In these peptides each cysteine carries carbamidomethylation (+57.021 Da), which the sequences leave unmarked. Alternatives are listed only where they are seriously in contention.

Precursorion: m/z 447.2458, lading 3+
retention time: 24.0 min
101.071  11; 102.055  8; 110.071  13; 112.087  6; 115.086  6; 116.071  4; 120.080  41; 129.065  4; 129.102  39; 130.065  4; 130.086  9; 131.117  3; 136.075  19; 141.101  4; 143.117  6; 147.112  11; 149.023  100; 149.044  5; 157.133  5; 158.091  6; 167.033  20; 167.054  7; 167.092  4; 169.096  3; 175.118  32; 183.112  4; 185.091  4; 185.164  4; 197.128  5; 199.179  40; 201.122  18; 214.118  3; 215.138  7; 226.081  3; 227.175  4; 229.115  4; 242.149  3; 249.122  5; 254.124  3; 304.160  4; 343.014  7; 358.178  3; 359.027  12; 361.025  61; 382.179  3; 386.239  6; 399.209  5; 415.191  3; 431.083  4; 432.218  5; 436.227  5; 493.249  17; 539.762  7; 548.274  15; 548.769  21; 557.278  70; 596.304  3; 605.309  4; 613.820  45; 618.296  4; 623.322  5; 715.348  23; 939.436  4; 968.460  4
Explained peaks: 101.071 imm. Q, 102.055 imm. E, 112.087 imm. R-17, 158.091 y1-17, 175.118 y1, 199.179 a2, 227.175 b2, 304.160 y2, 358.178 y5^2+, 399.209 QNR internal, 415.191 y3-17, 432.218 y3, 436.227 y6^2+, 493.249 y7^2+, 548.274 y8-18^2+, 548.769 y8-17^2+, 557.278 y8^2+, 605.309 y9-17^2+, 613.820 y9^2+, 618.296 y4, 715.348 y5, 968.460 y7-17
Best match: LLQNRPWQER (0.99)
PTMs: none; Elemental formula: C59H94N20O16; Calculated mass: 1338.7157 Da; Precursor mass error: -0.1 ppm; Source protein: Peptidase M50 domain-containing protein (PTTT1_LOCUS22572, A0A8J9S511); Residues: 248-257; Taxon: Phaeodactylum tricornutum

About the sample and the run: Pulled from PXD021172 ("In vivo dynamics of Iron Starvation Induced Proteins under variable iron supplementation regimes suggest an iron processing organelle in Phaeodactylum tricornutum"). organism=Phaeodactylum tricornutum. The sample: material: cells. Proteolysis: trypsin. Recorded on Q Exactive Plus.